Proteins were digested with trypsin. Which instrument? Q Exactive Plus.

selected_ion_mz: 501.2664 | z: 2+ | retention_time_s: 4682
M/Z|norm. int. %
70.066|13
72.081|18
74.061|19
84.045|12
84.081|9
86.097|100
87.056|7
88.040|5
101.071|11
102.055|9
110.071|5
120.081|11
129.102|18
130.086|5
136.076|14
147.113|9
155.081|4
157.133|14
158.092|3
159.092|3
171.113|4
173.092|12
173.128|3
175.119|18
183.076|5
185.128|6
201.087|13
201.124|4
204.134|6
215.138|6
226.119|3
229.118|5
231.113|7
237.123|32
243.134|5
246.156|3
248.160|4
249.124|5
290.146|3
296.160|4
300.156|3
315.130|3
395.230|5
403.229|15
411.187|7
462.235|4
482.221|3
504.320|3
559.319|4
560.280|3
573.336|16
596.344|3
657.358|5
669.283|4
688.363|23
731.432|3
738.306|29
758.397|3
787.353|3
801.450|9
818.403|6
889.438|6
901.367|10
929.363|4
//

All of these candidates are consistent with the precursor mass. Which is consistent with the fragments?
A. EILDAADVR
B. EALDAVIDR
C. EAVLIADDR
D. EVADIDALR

EALDAVIDR (B). Match counts for b and y ions: 2 for A, 7 for B, 5 for C and 3 for D.

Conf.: confident, 99%
Peak labels: y1 175.12 | y2 290.15 | y3 403.23 | y5 573.34 | y6 688.36 | y7 801.45 | b2 201.09 | y1-NH3 158.09 | b2-H2O 183.08 | b3-H2O 296.16 | b4-H2O 411.19 | b5-H2O 482.22 | a1 102.06 | a2 173.09 | int AL-CO 157.13 | int AV 171.11 | int AL 185.13 | int LD-CO 201.12 | int LD 229.12 | int ALD 300.16 | immonium V 72.08 | immonium E-H2O 84.05 | immonium L/I 86.10 | immonium D 88.04